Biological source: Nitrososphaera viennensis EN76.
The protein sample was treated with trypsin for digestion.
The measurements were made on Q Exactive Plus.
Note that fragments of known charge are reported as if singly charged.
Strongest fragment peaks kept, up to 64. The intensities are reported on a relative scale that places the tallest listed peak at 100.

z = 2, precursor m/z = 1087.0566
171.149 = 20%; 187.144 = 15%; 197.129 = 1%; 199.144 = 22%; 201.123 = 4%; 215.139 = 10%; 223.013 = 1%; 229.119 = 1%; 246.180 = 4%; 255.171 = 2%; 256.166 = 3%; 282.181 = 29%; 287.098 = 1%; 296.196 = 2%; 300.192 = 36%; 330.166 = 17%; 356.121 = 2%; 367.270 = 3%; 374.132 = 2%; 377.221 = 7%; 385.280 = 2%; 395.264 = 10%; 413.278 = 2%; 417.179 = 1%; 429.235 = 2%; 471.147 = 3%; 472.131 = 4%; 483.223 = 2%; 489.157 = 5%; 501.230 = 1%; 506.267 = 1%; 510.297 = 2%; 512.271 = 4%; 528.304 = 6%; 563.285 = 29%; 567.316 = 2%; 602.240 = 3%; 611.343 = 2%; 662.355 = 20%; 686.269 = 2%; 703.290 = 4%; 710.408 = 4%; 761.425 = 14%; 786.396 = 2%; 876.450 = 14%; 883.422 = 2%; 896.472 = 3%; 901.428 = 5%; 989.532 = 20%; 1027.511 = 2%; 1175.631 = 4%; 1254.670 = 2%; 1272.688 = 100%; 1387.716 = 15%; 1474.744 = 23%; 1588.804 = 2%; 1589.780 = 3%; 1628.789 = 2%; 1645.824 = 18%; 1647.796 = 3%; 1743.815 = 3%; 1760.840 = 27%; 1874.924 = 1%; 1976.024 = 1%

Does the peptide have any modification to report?
None.

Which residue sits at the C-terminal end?
It is lysine (K).

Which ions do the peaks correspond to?
246.18 y2, 377.22 y3, 506.27 y4, 563.29 y5, 662.36 y6, 761.43 y7, 876.45 y8, 989.53 y9, 1175.63 y11, 1272.69 y12, 1387.72 y13, 1474.74 y14, 1588.80 y15, 1645.82 y16, 1760.84 y17, 199.14 b2, 300.19 b3, 413.28 b4, 528.30 b5, 786.40 b8, 901.43 b9, 1254.67 y12-H2O, 1628.79 y16-NH3, 1743.82 y17-NH3, 282.18 b3-H2O, 395.26 b4-H2O, 510.30 b5-H2O, 567.32 b6-H2O, 883.42 b9-H2O, 171.15 a2, 385.28 a4, 187.14 internal TI-CO, 197.13 internal TI-H2O, 201.12 internal VT, 215.14 internal TI, 229.12 internal ID, 256.17 internal VVG, 287.10 internal DGN, 330.17 internal TID, 374.13 internal DGNS, 417.18 internal VGEM, 429.24 internal VTID, 512.27 internal PSVLD, 611.34 internal PSVLDV

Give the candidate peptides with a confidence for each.
VVTIDGNSDPSVLDVVGEMVK - 0.99

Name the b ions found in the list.
b2, b3, b4, b5, b8 and b9.

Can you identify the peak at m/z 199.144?
m/z 199.144 is b2: the first 2 residues (VV), charge 1+.